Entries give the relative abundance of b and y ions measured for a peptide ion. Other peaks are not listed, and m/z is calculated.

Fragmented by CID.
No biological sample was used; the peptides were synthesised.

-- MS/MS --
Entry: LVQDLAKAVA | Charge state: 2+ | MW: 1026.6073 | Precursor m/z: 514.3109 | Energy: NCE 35
# ProductMz Abund Annotation
189.1234 2 y2
213.1598 4 b2
260.1605 2 y3
341.2183 3 b3
344.2054 2 y7(2+)
384.7343 2 b7(2+)
388.2554 6 y4
408.2347 16 y8(2+)
420.2529 31 b8(2+)
456.2453 54 b4
457.7689 2 y9(2+)
459.2926 7 y5
469.7871 100 b9(2+)
569.3293 5 b5
572.3766 2 y6
640.3665 10 b6
687.4036 6 y7
768.4614 5 b7
815.4622 10 y8
839.4985 39 b8
938.5670 5 b9

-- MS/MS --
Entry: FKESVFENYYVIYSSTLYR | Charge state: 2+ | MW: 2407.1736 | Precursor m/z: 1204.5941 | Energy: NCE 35
# ProductMz Abund Annotation
405.2133 4 b3
451.2664 2 y3
492.2453 2 b4
552.3140 6 y4
591.3137 12 b5
639.3461 12 y5
703.8350 2 b11(2+)
726.3781 42 y6
738.3821 10 b6
867.4247 17 b7
889.4414 100 y7
909.4409 1 y14(2+)
928.9407 1 b15(2+)
979.4645 2 b16(2+)
981.4677 12 b8
1002.5255 97 y8
1101.5939 53 y9
1117.5382 2 b18(2+)
1131.0599 5 y18(2+)
1144.5310 27 b9
1264.6572 71 y10
1307.5942 19 b10
1406.6627 38 b11
1427.7206 36 y11
1519.7467 43 b12
1541.7634 48 y12
1670.8060 34 y13
1682.8101 17 b13
1769.8422 4 b14
1817.8745 57 y14
1856.8741 2 b15
1916.9429 6 y15

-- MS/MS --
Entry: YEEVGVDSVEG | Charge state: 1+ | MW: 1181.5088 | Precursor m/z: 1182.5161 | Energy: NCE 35
# ProductMz Abund Annotation
422.1558 7 b3
506.2093 2 y5
521.2242 6 b4
578.2457 4 b5
605.2777 2 y6
662.2991 13 y7
677.3141 20 b6
761.3676 17 y8
792.3410 21 b7
879.3730 36 b8
890.4102 14 y9
978.4415 100 b9
1107.4840 98 b10

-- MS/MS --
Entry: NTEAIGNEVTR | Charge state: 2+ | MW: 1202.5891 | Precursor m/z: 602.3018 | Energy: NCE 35
# ProductMz Abund Annotation
216.0979 11 b2
276.1666 9 y2
345.1405 6 b3
375.2350 6 y3
416.1776 23 b4
494.7565 4 y9(2+)
504.2776 6 y4
529.2617 39 b5
545.2804 4 y10(2+)
586.2831 5 b6
618.3206 12 y5
675.3420 100 y6
700.3260 2 b7
788.4261 37 y7
829.3687 4 b8
859.4632 32 y8
928.4371 8 b9
988.5058 19 y9
1029.4847 4 b10

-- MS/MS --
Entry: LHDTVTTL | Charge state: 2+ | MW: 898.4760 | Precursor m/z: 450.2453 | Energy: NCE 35
# ProductMz Abund Annotation
132.1019 14 y1
233.1496 54 y2
234.1161 7 b4(2+)
251.1503 3 b2
334.1973 34 y3
384.6980 45 b7(2+)
393.7032 18 y7(2+)
433.2657 100 y4
467.2249 4 b4
566.2933 51 b5
649.3403 12 y6
667.3409 74 b6
768.3887 88 b7
786.3992 7 y7

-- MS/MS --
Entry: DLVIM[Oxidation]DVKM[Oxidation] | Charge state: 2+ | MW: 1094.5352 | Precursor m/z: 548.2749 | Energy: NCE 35
# ProductMz Abund Annotation
166.0532 7 y1
229.1183 43 b2
294.1482 20 y2
328.1867 37 b3
384.6852 11 y6(2+)
393.2166 8 y3
434.2194 44 y7(2+)
441.2708 23 b4
465.7519 6 b8(2+)
490.7614 13 y8(2+)
508.2436 25 y4
588.3062 10 b5
655.2789 49 y5
703.3331 6 b6
768.3630 100 y6
802.4015 51 b7
867.4315 37 y7
930.4965 28 b8